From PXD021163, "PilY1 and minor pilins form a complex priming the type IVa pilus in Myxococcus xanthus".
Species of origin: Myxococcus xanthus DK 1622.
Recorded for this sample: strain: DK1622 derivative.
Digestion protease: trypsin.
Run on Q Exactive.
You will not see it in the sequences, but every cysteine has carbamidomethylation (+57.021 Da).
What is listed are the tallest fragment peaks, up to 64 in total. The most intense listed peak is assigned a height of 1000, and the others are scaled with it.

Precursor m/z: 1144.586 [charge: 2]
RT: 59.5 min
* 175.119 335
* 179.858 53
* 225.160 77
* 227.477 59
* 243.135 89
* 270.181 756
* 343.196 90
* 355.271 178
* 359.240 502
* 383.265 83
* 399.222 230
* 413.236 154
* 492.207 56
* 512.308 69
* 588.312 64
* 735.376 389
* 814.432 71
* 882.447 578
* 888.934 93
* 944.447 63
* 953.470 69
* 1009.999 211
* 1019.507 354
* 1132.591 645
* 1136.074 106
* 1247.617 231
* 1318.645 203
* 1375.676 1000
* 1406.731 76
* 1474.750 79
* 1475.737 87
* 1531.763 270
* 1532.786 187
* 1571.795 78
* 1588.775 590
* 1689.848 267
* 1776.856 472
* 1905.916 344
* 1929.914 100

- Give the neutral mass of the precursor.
  Take the m/z, subtract 1.00728, multiply what remains by 2, and you get 2287.157 Da.

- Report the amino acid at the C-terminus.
  Arginine (R)

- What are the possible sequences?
  VGLIESTGGVGADLHFFNDALR - near certain, 99%

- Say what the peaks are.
  1375.68 (y12), 270.18 (b3), 1132.59 (y9), 1588.78 (y15), 882.45 (y7), 359.24 (y3), 1776.86 (y17), 735.38 (y6), 1019.51 (y8), 1905.92 (y18), 175.12 (y1), 1531.76 (y14), 1689.85 (y16), 1247.62 (y10), 1010.00 (y19^2+), 1318.65 (y11), 355.27 (a4), 413.24 (internal GLIE), 1136.07 (parent-17^2+), 1929.91 (b19), 888.93 (y17^2+), 243.14 (internal IE), 383.27 (b4), 1474.75 (y13), 1406.73 (b15), 814.43 (b9), 512.31 (b5), 588.31 (y5), 944.45 (y18-18^2+)

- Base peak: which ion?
  Identity of m/z 1375.676: y12 - the last 12 residues (GADLHFFNDALR), charge 1+.

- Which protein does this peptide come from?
  Mce family protein (MXAN_3719, Q1D618), residues 405 to 426.

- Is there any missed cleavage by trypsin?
  Count: 0.